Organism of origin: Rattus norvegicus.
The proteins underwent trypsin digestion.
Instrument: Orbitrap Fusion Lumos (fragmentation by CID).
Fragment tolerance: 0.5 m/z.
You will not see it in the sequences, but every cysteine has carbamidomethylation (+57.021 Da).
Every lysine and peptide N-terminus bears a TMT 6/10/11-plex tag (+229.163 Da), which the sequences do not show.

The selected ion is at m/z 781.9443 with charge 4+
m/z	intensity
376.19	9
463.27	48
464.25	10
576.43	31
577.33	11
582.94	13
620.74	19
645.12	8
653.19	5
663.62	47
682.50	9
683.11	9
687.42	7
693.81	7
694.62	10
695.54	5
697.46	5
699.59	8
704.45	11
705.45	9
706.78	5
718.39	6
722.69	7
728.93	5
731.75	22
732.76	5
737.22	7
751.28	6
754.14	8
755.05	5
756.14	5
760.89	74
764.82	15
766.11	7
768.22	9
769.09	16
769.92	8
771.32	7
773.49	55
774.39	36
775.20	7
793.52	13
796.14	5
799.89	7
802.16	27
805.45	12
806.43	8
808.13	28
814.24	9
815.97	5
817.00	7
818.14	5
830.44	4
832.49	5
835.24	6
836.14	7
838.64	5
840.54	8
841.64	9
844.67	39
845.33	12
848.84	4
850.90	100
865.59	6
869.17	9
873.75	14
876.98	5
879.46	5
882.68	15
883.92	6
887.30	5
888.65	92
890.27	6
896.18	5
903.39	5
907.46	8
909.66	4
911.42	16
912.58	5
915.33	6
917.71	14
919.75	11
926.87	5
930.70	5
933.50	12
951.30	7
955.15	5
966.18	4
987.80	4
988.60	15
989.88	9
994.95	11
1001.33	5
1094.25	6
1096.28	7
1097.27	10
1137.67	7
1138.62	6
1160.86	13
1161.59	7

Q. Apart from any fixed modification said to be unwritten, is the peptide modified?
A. No modifications to list.

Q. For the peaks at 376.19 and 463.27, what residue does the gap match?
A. The match is serine (S): gap 87.08, residue mass 87.03.

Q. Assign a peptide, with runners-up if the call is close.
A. {"VFELMTSLHTKLEGFQTQISK": 0.99}

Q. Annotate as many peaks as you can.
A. 376.19 (y1) | 463.27 (y2) | 464.25 (y2 iso1) | 576.43 (y3) | 582.94 (b11+++) | 663.62 (b13+++) | 704.45 (y4) | 718.39 (b4) | 805.45 (y5) | 850.90 (b18+++) | 869.17 (y11++) | 873.75 (b11++) | 919.75 (y12++) | 933.50 (y6) | 994.95 (b13++) | 1137.67 (y8) | 1160.86 (b16++)

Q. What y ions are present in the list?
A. y1, y2, y3, y4, y5, y6, y8, y11 and y12.

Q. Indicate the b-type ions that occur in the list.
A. b4, b11, b13, b16 and b18.

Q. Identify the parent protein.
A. Proteasome activator complex subunit 1 (Psme1, Q63797), residues 156 to 176.

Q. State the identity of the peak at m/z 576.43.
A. Assignment for m/z 576.43: y3, i.e. the last 3 residues (ISK), charge 1+.